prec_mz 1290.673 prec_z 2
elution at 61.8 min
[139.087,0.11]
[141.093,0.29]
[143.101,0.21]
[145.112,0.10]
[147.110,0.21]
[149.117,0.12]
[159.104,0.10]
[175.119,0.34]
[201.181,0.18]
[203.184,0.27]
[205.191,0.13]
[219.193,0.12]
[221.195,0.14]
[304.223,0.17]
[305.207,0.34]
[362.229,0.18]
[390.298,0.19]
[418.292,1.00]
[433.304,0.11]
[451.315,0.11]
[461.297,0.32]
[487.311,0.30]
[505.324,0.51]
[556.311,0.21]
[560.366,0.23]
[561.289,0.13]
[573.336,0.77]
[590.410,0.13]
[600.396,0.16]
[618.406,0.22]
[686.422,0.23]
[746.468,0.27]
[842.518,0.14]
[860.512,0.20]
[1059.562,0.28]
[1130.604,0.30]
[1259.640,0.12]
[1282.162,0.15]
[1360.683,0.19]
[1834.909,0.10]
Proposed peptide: (+304.21)-LSLQNC(+57.02)SLTEAGC(+57.02)GVLPSTLR
Estimated confidence: 0.99
Other candidates: none close
Mods: an iTRAQ 8-plex tag on the N-terminus, carbamidomethylation on C6 and carbamidomethylation on C13 | Intensity explained: 62% | Bond coverage: 13 of 20 | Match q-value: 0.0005 | Order not fixed by the main ion series: C6-L8, G12-C13, G14-V15, P17-L20
What each peak is:
175.119 y1
573.336 y5
686.422 y6
842.518 y8
1059.562 y10
1130.604 y11
1259.640 y12
1360.683 y13
1834.909 y17
418.292 b1
505.324 b2
618.406 b3
746.468 b4
860.512 b5
556.311 y5-NH3
487.311 b2-H2O
600.396 b3-H2O
390.298 a1
590.410 a3
1282.162 parent-NH3++

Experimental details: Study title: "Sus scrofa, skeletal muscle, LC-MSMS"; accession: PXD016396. Source organism: Sus scrofa domesticus. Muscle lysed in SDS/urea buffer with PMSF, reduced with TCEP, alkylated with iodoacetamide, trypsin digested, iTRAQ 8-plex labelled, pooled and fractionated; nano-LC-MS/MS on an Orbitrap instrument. The sample: run type: fraction series; strain: Duroc x Landrace x Large White crossbred; material: longissimus dorsi skeletal muscle; multiplexed diets: control (1.31% lysine), lysine deficiency (0.83% lysine), lysine rescue, pooled reference; fraction: 10. The proteins underwent trypsin digestion. Recorded with HCD fragmentation (instrument: Orbitrap Fusion).